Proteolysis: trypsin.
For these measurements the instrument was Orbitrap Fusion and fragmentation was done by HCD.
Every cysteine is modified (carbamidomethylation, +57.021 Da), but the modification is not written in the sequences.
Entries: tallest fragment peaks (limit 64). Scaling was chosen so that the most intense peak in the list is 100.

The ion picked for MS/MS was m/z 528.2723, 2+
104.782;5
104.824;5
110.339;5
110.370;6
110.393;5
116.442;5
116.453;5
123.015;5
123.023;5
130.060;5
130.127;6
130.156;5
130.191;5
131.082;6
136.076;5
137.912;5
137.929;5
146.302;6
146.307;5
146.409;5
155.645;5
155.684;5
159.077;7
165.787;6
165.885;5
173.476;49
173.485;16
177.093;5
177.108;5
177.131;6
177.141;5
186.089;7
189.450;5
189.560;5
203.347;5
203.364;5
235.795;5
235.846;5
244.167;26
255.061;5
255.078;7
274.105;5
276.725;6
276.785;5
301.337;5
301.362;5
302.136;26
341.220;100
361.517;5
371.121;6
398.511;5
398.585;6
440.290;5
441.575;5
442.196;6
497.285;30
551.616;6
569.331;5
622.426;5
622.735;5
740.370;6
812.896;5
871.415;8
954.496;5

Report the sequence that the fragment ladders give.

Precursor neutral mass is 1054.530 Da (m/z 528.2723, charge state 2+).

y series, read from the C-terminus, starting from water plus a proton (19.018):
y2 244.167: +225.149 = a gap that may be K + P (this step gives no order)
y3 341.220: +97.053 = P
y4 440.290: +99.070 = V
y5 569.331: +129.041 = E
y 954.496: +385.165 = residues not identified by this step
From: last y ion; to: whole peptide (MH+); difference: 101.04 = T

b-ion ladder, read starting at the N-terminus, from a single proton (1.007):
b2 159.077: +158.070 = a gap that may be A + S, or G + T (this step gives no order)
b3 274.105: +115.028 = D

Across the two ladders, b 159.077 to the complement of y 954.496: 57.03 = G
Across the two ladders, b 274.105 to the complement of y 569.331: 213.11 = a gap that may be G + R, or N + V (this step gives no order)

From these steps alone: TGD[213.11 Da]EVP[225.149 Da].

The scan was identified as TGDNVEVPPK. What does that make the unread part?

NV weighs 213.111, for the gap of 213.11.
PK weighs 225.148, for the gap of 225.149.
Total: 1054.529 Da calculated, 1054.530 Da from the precursor.

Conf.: near certain
Interpreted peaks: y2 244.17, y3 341.22, y4 440.29, y5 569.33, y9 954.50, b2 159.08, b3 274.11, b4-NH3 371.12, a2 131.08